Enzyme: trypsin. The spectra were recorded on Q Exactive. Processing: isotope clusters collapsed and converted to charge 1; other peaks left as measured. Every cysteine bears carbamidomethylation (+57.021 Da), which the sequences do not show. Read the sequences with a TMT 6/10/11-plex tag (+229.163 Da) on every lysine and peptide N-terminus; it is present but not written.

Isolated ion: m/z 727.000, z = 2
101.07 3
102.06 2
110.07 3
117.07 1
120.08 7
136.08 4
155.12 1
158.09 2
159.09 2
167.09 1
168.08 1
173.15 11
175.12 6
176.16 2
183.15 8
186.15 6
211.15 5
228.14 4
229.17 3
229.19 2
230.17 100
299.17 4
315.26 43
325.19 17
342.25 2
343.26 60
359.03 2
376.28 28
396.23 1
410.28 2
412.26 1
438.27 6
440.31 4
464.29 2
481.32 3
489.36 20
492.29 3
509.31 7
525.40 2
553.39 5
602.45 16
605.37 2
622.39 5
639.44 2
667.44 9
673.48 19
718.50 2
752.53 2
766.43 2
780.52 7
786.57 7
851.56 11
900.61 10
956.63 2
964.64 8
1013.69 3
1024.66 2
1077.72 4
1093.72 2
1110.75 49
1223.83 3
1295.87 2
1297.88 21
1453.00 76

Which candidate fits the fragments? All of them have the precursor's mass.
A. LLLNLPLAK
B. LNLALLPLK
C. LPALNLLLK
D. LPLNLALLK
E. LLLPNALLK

Answer D: LPLNLALLK. b and y ions matched: 4 for A, 6 for B, 10 for C, 16 for D and 10 for E.

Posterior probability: 0.99
Ions assigned: 376.28 is y_1 | 489.36 is y_2 | 602.45 is y_3 | 673.48 is y_4 | 786.57 is y_5 | 900.61 is y_6 | 1013.69 is y_7 | 1110.75 is y_8 | 343.26 is b_1 | 440.31 is b_2 | 553.39 is b_3 | 667.44 is b_4 | 780.52 is b_5 | 851.56 is b_6 | 964.64 is b_7 | 1077.72 is b_8 | 1093.72 is y_8-NH3 | 315.26 is a_1 | 525.40 is a_3 | 639.44 is a_4 | 752.53 is a_5 | 1453.00 is precursor | 183.15 is internal PL-CO | 211.15 is internal PL | 228.14 is internal LN | 299.17 is internal NLA | 325.19 is internal PLN | 412.26 is internal LNLA | 438.27 is internal PLNL | 509.31 is internal PLNLA | 622.39 is internal PLNLAL | 230.17 is cleaved tag